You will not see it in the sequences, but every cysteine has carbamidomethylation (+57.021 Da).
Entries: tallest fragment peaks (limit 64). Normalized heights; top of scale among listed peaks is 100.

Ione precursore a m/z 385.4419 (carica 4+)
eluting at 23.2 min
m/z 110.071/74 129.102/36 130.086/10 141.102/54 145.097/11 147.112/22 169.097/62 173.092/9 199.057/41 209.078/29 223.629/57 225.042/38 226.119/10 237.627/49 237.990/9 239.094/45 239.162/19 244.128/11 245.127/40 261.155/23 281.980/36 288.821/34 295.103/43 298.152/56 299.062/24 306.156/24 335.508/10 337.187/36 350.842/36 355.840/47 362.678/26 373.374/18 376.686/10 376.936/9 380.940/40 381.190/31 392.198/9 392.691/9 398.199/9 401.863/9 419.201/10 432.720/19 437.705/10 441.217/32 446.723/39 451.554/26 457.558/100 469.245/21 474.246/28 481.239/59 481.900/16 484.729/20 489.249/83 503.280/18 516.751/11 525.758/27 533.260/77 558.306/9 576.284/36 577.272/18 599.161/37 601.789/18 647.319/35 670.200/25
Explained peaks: immonium H at 110.071, y1-H2O+ at 129.102, y1-NH3+ at 130.086, a2+ at 141.102, y1+ at 147.112, b2+ at 169.097, b5++ at 237.627, y2-NH3+ at 244.128, y4++ at 245.127, y2+ at 261.155, b9+++ at 298.152, internal PAH at 306.156, b4+ at 337.187, b11+++ at 350.842, y10+++ at 355.840, precursor-H2O++++ at 380.940, precursor-NH3++++ at 381.190, y3+ at 392.198, y7++ at 392.691, internal HPSP at 419.201, y8++ at 441.217, b9++ at 446.723, y13+++ at 457.558, b5+ at 474.246, y14+++ at 481.239, y9++ at 484.729, y4+ at 489.249, b11-H2O++ at 516.751, b11++ at 525.758, y10++ at 533.260, y5+ at 576.284, internal PSPHAS at 577.272, y11++ at 601.789, y6+ at 647.319
Peptide matches: {"PAPAHPSPHASPMNK": "very high, 99%"}
Mass error: -4.9 ppm | Explained intensity: 65% | Stretches of unproven order: P3-A4

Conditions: Sample origin: Homo sapiens. Precursor fragmentation: HCD.